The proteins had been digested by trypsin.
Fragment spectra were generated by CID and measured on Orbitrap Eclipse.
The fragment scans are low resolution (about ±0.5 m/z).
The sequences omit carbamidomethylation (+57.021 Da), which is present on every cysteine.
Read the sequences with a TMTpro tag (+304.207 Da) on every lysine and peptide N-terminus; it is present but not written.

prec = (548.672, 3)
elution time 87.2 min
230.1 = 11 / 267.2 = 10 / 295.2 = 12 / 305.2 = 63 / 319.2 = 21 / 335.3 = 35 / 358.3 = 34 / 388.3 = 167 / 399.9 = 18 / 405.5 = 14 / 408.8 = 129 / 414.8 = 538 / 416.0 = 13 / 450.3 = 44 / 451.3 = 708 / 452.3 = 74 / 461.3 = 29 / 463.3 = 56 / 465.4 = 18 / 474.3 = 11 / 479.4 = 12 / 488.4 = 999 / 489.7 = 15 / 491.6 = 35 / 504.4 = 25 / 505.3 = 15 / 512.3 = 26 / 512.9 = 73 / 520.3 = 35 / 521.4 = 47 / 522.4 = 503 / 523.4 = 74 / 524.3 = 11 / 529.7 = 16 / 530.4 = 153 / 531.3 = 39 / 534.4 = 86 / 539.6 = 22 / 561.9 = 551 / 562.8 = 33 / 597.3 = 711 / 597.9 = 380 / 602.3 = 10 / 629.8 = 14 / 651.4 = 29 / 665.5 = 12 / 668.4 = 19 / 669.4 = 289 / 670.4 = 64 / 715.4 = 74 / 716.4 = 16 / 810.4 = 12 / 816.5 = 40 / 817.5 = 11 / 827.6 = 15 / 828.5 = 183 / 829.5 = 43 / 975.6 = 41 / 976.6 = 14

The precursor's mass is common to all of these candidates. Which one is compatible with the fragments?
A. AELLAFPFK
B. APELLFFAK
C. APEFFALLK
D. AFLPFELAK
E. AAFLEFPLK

B, which is APELLFFAK. A count of matched b and y ions gives 3 for A, 12 for B, 3 for C, 4 for D and 1 for E.

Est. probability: 99%
Interpreted peaks:
335.3: y3^2
358.3: b4^2
408.8: y4^2
414.8: b5^2
451.3: y1
452.3: y1 13C
488.4: b6^2
504.4: y2-H2O
522.4: y2
523.4: y2 13C
561.9: b7^2
597.3: b8^2
651.4: y3-H2O
669.4: y3
670.4: y3 13C
715.4: b4
716.4: b4 13C
816.5: y4
817.5: y4 13C
828.5: b5
829.5: b5 13C
975.6: b6
976.6: b6 13C